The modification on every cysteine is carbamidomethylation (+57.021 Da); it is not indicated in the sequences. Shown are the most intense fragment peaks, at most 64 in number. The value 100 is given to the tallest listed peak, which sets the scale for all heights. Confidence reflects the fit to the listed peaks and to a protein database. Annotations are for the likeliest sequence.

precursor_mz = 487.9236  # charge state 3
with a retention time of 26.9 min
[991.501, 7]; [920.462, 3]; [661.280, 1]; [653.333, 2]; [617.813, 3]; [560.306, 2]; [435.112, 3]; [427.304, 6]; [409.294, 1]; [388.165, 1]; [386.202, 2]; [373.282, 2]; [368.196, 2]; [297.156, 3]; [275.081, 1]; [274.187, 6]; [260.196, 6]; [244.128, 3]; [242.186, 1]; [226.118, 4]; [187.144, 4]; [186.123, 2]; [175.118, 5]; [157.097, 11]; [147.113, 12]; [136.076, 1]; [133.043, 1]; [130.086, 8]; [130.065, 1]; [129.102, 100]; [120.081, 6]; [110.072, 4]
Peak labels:
129.102: a2
130.086: y1-NH3
133.043: C(cam) immonium
147.113: y1
157.097: b2
187.144: y3 2+
242.186: y2-H2O
244.128: int. DK
260.196: y2
275.081: int. CN
373.282: y3
386.202: int. ADKA
388.165: int. NCL
435.112: int. CNC
560.306: y9 2+
617.813: y10 2+
653.333: y11 2+
920.462: y7
991.501: y8
Best match: GVADKACNCLLLK 99%
Modified residues: only the fixed ones
Calculated mass: 1460.7480 Da
Intensity explained: 80%
Bond coverage: 8 of 12
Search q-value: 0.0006
Precursor neutral mass: 1460.749 Da
Residues the ladder does not order: G1-V2, C7-L10

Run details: Organism: Salmo salar. Recorded for this sample: material: skin mucus; time: 7 weeks of feeding. Cleavage enzyme: trypsin. Instrument: Q Exactive; fragmentation: HCD.